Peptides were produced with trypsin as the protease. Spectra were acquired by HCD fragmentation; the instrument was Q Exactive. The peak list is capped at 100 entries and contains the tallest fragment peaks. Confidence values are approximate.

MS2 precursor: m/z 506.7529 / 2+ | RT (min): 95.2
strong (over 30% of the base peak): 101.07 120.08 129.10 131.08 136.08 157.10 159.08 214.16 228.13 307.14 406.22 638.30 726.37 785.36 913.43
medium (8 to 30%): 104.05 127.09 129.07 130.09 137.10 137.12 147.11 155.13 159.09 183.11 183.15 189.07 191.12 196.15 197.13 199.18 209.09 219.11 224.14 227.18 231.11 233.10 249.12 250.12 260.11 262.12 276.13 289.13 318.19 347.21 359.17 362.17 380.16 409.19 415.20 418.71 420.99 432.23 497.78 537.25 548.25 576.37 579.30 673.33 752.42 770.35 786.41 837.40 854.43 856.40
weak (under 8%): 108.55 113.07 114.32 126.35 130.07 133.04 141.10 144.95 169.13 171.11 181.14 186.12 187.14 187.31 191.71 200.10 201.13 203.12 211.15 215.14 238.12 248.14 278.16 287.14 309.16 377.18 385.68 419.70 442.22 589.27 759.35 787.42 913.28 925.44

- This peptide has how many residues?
  It contains 8 residues.

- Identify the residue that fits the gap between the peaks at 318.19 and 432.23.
  The residue mass of asparagine (N) is 114.04, which matches the gap of 114.04.

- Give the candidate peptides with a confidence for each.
  SAQFFNYK(+8)
Reliability: very high, 99%
Other possibilities: nothing close

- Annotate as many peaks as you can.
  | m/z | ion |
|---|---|
| 155.13 | y_1 |
| 318.19 | y_2 |
| 432.23 | y_3 |
| 579.30 | y_4 |
| 726.37 | y_5 |
| 854.43 | y_6 |
| 159.08 | b_2 |
| 287.14 | b_3 |
| 137.12 | y_1-H2O |
| 415.20 | y_3-NH3 |
| 837.40 | y_6-NH3 |
| 131.08 | a_2 |
| 409.19 | int FFN |
| 537.25 | int QFFN |
| 101.07 | imm Q |
| 120.08 | imm F |
| 136.08 | imm Y |

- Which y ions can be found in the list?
  y1, y2, y3, y4, y5 and y6.

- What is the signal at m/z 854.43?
  m/z 854.43 is labelled y_6, which refers to the last 6 residues (QFFNYK), charge 1+.

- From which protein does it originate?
  Procollagen-lysine,2-oxoglutarate 5-dioxygenase 1 (PLOD1, Q02809), residues 47 to 54.

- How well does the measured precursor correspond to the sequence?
  From the calculated m/z, 506.7525, an error of +0.7 ppm follows.